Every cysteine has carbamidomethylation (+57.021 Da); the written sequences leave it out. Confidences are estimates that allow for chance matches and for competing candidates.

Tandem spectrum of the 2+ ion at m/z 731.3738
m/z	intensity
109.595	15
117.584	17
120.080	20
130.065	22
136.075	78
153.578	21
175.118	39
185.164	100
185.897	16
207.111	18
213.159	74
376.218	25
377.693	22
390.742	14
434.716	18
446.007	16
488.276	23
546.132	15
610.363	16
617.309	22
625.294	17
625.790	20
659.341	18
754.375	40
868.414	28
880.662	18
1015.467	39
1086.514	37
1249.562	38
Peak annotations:
- y1, 175.118
- y4, 488.276
- y5, 617.309
- y6, 754.375
- y6++, 377.693
- y7, 868.414
- y7++, 434.716
- y8, 1015.467
- y9, 1086.514
- y10, 1249.562
- y10++, 625.294
- b2, 213.159
- b3, 376.218
- a2, 185.164
- imm. F, 120.080
- imm. Y, 136.075
- y10++ isotope, 625.790
Potential peptides:
#1 LVYAFNHEEAIR: near certain
Monoisotopic mass: 1460.7412 Da | Error: -5.6 ppm | Intensity explained: 76% | Backbone bonds with an ion: 8 of 11 | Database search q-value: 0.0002 | Observed mass: 1460.733 Da

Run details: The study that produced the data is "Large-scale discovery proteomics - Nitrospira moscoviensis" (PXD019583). Source species: Nitrospira moscoviensis. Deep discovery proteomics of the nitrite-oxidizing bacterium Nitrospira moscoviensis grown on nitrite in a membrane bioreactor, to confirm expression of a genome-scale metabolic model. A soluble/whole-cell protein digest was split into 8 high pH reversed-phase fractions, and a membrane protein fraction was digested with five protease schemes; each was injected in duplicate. Sample conditions: run type: fraction series; strain: M-1; genome: NZ_CP011801.1; material: cells; medium: NOB mineral salts medium with nitrite; setting: membrane bioreactor, steady state; extract: soluble protein fraction, high pH reversed-phase fractionated; fraction: high pH fraction 5. Enzyme used for proteolysis: trypsin. Analysis was carried out on Q Exactive.